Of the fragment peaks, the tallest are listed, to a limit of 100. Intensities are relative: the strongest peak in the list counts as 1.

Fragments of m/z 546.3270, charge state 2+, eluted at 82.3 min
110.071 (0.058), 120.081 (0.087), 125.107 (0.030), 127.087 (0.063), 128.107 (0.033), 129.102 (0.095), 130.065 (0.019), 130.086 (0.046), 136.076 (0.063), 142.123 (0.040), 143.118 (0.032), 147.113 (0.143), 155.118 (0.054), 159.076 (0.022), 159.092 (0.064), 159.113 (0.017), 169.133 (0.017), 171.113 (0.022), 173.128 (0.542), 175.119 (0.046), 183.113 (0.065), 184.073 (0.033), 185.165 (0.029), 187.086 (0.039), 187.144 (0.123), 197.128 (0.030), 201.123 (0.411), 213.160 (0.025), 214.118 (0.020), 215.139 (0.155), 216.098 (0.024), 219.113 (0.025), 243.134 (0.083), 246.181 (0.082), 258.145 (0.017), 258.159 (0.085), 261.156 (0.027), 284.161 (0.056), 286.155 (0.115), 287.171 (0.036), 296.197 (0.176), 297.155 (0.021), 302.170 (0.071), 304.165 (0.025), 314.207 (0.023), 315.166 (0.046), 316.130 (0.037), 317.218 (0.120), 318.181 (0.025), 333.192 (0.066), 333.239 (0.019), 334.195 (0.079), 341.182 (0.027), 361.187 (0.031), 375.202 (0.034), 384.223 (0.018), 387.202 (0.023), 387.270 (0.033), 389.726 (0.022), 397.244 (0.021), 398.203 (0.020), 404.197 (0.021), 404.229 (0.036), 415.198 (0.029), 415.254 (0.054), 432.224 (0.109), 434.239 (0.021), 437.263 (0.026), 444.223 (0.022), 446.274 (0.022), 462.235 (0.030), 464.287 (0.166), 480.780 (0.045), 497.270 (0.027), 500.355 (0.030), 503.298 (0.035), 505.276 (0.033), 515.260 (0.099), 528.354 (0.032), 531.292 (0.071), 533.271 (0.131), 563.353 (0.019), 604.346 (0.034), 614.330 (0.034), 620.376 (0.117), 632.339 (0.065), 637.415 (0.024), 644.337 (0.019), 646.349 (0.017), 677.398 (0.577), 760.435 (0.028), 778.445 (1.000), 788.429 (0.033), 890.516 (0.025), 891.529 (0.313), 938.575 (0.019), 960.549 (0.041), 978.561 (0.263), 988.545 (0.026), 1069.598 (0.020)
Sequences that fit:
- LSITGGVFAVK, probability 0.99
Formula: C51H86N12O14
Theoretical neutral mass: 1090.6386 Da
Precursor error: +0.7 ppm
Bond coverage: 10 of 10
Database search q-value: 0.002
Protein match: non-chaperonin molecular chaperone ATPase (A0A0F7ST05)
Position in protein: 214-224
Organism: Phaffia rhodozyma
Observed mass: 1090.639 Da
Order not fixed by the main ion series: none
Ions assigned: {"imm. F": 120.081, "y1-H2O": 129.102, "y1-NH3": 130.086, "internal-AV-CO": 143.118, "y1": 147.113, "internal-TG": 159.076, "internal-AV": 171.113, "a2": 173.128, "b2-H2O": 183.113, "internal-IT-CO": 187.144, "internal-IT-H2O": 197.128, "b2": 201.123, "internal-GGV": 214.118, "internal-IT": 215.139, "internal-TGG": 216.098, "internal-FA": 219.113, "y2": 246.181, "internal-SIT-H2O": 284.161, "b3-H2O": 296.197, "internal-SIT": 302.170, "internal-GVF": 304.165, "b3": 314.207, "internal-TGGV": 315.166, "y3": 317.218, "internal-VFA": 318.181, "internal-GGVF": 361.187, "internal-GVFA": 375.202, "y8++": 389.726, "b4-H2O": 397.244, "b4": 415.254, "y9-H2O++": 437.263, "y4-H2O": 446.274, "y4": 464.287, "y10-H2O++": 480.780, "y5": 563.353, "y6": 620.376, "y7": 677.398, "y8-H2O": 760.435, "y8": 778.445, "y9": 891.529, "y10-H2O": 960.549, "y10": 978.561}

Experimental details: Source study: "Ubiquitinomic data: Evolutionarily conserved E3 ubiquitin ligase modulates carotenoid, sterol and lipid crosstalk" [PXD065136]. In terms of species, the sample is from Phaffia rhodozyma. Conditions of this sample: strain: CBS 6938; genotype: wild type; material: cells; time: 12 h culture; extract: K-ε-GG ubiquitin remnant peptide enrichment. Digested with trypsin. The spectra come from Q Exactive HF-X, and fragmentation was by HCD.